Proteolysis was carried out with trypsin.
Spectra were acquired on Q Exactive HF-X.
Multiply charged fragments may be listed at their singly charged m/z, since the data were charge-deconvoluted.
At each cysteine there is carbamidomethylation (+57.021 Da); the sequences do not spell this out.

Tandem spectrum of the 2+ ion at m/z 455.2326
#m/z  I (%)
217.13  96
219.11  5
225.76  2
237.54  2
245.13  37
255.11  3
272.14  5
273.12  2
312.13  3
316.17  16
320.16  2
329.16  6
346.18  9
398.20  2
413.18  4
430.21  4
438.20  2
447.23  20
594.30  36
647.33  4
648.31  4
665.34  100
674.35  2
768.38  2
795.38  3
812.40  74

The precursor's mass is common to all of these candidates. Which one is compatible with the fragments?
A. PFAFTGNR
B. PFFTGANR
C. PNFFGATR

Pick A, PFAFTGNR.

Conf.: very strong, 99%
Peaks accounted for:
| m/z | ion |
|---|---|
| 346.18 | y3+ |
| 447.23 | y4+ |
| 594.30 | y5+ |
| 665.34 | y6+ |
| 812.40 | y7+ |
| 245.13 | b2+ |
| 316.17 | b3+ |
| 272.14 | y2-NH3+ |
| 329.16 | y3-NH3+ |
| 430.21 | y4-NH3+ |
| 647.33 | y6-H2O+ |
| 648.31 | y6-NH3+ |
| 795.38 | y7-NH3+ |
| 217.13 | a2+ |
| 219.11 | FA internal |
| 255.11 | TGN-H2O internal |
| 273.12 | TGN internal |